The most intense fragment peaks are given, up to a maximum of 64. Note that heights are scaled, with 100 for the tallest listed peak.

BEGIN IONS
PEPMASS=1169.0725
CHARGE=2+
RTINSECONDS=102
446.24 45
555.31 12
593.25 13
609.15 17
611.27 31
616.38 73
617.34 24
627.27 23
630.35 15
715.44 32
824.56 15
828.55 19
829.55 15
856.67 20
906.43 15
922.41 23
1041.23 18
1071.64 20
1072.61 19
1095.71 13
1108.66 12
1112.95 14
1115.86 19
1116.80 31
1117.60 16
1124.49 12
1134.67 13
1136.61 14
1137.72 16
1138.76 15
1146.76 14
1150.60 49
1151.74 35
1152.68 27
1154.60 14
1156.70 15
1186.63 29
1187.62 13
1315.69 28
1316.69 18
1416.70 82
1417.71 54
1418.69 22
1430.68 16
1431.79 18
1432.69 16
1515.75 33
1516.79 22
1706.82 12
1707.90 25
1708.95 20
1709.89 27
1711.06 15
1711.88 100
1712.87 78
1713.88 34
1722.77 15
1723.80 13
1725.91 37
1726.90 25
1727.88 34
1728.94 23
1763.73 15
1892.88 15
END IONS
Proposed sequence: no peptide assigned

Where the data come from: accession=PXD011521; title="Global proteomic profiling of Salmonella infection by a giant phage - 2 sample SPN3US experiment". The protease here was trypsin. The mass spectrometer was LTQ Orbitrap Velos. Fragments were measured at unit resolution, so match them within 0.5 m/z.